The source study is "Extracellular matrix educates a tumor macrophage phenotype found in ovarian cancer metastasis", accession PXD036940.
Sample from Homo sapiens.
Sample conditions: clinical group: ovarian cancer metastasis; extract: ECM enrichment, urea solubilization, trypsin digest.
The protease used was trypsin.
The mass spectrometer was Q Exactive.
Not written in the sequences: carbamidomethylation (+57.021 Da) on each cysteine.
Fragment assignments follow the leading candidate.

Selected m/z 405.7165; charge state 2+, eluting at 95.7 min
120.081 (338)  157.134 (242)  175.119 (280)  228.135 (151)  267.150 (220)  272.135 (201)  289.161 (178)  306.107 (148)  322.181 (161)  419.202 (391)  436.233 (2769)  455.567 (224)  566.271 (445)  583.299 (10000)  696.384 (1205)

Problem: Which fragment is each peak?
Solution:
- y1 +R, 175.119
- y4 +GGF, 436.233
- y5 +F, 583.299
- y6 +I, 696.384
- b2 +NI, 228.135
- y4-NH3, 419.202
- y5-NH3, 566.271
- immonium F, 120.081

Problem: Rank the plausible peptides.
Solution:
#1 NIFGGFR, 99%